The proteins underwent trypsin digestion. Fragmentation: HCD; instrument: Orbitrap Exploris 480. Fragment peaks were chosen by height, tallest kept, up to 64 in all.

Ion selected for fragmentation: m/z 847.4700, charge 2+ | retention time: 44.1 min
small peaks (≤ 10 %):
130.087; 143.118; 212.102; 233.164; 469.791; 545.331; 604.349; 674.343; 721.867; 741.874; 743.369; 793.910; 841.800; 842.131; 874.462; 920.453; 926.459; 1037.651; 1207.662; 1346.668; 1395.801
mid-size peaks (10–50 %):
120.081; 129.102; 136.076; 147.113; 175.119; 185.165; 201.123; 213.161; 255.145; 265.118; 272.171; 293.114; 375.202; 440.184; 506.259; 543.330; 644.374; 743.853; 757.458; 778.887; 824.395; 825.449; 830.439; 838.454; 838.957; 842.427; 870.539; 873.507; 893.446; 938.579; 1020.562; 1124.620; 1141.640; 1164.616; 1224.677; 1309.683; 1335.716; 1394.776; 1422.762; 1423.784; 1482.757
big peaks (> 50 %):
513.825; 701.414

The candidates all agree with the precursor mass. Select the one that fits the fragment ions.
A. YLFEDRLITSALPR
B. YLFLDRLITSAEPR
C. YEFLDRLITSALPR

The answer is C. Series b and y, matched ions: 10 for A, 3 for B and 13 for C.

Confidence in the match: near certain
Peak annotations: 175.119 -> y1, 272.171 -> y2, 543.330 -> y5, 644.374 -> y6, 757.458 -> y7, 870.539 -> y8, 513.825 -> y9++, 701.414 -> y12++, 293.114 -> b2, 440.184 -> b3, 824.395 -> b6, 1309.683 -> b11, 1422.762 -> b12, 255.145 -> y2-NH3, 920.453 -> b7-NH3, 265.118 -> a2, 1394.776 -> a12, 838.454 -> precursor-H2O++, 838.957 -> precursor-NH3++, 120.081 -> immonium F, 136.076 -> immonium Y